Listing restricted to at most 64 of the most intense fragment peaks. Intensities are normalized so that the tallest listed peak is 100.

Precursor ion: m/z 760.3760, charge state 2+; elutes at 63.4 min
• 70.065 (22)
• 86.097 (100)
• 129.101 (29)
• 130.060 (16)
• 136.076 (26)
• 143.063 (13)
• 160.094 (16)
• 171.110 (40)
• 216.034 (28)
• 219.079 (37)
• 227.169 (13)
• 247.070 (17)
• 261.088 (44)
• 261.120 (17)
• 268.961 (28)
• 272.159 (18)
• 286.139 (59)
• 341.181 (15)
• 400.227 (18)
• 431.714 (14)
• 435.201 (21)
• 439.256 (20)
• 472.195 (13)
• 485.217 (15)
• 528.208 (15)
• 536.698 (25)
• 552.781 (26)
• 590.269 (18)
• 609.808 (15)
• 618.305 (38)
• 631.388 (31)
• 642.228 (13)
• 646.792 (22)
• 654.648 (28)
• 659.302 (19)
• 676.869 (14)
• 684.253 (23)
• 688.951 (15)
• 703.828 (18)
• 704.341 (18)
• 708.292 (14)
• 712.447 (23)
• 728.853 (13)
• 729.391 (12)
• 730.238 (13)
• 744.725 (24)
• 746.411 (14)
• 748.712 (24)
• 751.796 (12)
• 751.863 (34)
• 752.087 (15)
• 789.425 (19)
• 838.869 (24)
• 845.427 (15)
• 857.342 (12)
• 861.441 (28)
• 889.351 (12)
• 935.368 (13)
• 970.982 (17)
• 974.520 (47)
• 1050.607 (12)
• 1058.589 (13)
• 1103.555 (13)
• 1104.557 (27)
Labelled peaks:
631.388,y(5)
746.411,y(6) +D
861.441,y(7) +D
974.520,y(8) +L
1103.555,y(9) +E
703.828,y(12)(2+) +GDM
171.110,b(2) +LG
286.139,b(3) +D
659.302,b(6) +MEL
889.351,b(8) +DD
400.227,y(3)-17
729.391,y(6)-17
528.208,b(5)-18
751.863,parent-17(2+)
86.097,imm(L/I)
Candidate sequences:
#1 LGDMELDDTLNKR	firm, 99%
Modified residues: none
Elemental formula: C62H106N18O24S
Mass error: +1.7 ppm
Share of listed intensity explained: 32%
Cleavages seen: 8 of 12
Protein match: Phosphoesterase (hflC, I3R2N0)
Location: 132-144
Protein's organism: Haloferax mediterranei
Order not shown by the fragments: T9-R13

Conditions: The sample originates from Haloferax mediterranei ATCC 33500. Conditions of this sample: strain: R-4 (ATCC 33500); material: membrane fraction (detergent micelles); genotype: wild type; treatment: anaerobic with 50 mM nitrate (denitrifying); time: 6 days anaerobic incubation; medium: 20% salt water with 0.5% yeast extract; extract: Triton X-100 solubilised membrane proteins; method: reversed-phase peptide LC, positive ESI QTOF, Auto MS/MS. Digestion of the proteins employed trypsin. For these spectra the fragmentation method was CID.